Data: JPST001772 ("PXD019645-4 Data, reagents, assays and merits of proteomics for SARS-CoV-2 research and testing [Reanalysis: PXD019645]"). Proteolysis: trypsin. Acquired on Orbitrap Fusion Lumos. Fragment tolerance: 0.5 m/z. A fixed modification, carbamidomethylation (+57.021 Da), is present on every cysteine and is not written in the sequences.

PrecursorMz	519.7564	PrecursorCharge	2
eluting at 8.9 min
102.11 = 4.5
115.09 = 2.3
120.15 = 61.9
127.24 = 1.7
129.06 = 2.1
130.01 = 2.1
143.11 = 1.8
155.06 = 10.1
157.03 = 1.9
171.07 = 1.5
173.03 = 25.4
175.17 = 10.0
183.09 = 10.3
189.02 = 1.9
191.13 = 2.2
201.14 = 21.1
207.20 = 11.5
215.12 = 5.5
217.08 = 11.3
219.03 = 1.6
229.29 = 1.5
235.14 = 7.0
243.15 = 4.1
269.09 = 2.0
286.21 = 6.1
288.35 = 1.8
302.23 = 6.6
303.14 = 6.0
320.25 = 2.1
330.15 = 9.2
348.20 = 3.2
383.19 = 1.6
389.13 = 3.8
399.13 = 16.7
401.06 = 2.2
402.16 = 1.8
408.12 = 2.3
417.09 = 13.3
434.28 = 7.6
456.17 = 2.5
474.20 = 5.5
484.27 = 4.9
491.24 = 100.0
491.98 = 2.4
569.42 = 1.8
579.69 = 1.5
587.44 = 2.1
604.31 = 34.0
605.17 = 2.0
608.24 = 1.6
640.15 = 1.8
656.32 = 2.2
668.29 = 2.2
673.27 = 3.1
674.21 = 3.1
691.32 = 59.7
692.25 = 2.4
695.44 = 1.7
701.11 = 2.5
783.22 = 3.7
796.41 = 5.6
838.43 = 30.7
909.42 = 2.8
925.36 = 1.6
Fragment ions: {"491.24": "y(4)", "120.15": "imm(F)", "691.32": "y(6)", "604.31": "y(5)", "838.43": "y(7)", "173.03": "a(2)", "201.14": "b(2)", "417.09": "b(4)-H2O", "183.09": "b(2)-H2O", "175.17": "y(1)", "330.15": "b(3)-H2O", "434.28": "y(3)", "286.21": "y(2)-NH3", "474.20": "y(4)-NH3", "102.11": "a(1)", "348.20": "b(3)", "673.27": "y(6)-H2O", "909.42": "y(8)", "692.25": "y(6) isotope", "320.25": "a(3)", "605.17": "y(5) isotope"}
Likeliest peptide: EAFSIGMQR [99%]
Explained intensity: 73%; Bond coverage: 7 of 8; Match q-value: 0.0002